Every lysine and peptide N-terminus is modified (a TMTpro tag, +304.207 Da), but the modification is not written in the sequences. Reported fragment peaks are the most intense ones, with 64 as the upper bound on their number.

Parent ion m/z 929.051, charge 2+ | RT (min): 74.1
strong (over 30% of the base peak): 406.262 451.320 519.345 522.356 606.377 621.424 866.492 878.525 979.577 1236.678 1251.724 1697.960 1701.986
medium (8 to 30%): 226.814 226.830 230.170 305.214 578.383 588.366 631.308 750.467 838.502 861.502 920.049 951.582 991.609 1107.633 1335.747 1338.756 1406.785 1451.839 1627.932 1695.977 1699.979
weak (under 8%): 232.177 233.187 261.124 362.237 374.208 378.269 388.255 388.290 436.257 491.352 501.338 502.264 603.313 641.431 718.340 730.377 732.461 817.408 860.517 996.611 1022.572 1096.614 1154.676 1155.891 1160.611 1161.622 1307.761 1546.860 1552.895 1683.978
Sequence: TLSPYLQEVAK (99%)
Modifications: only the fixed ones | Formula: C73[13C]14H143N15[15N]4O24 | Monoisotopic mass: 1856.0904 Da | Explained intensity: 73% | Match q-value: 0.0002 | Order not shown by the fragments: none
Ions assigned: 451.320 y1 +K; 522.356 y2 +A; 621.424 y3 +V; 750.467 y4 +E; 878.525 y5 +Q; 991.609 y6 +L; 1154.676 y7 +Y; 1251.724 y8 +P; 1338.756 y9 +S; 1451.839 y10 +L; 406.262 b1 +T; 519.345 b2 +L; 606.377 b3 +S; 866.492 b5 +PY; 979.577 b6 +L; 1107.633 b7 +Q; 1236.678 b8 +E; 1335.747 b9 +V; 1406.785 b10 +A; 732.461 y4-H2O; 860.517 y5-H2O; 861.502 y5-NH3; 501.338 b2-H2O; 588.366 b3-H2O; 378.269 a1; 491.352 a2; 578.383 a3; 838.502 a5; 951.582 a6; 920.049 precursor-H2O^2; 261.124 internal-PY; 374.208 internal-PYL; 502.264 internal-PYLQ; 631.308 internal-PYLQE; 730.377 internal-PYLQEV; 305.214 tag ion

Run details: The peptides come from proteins digested with trypsin. Instrument: Orbitrap Fusion Lumos.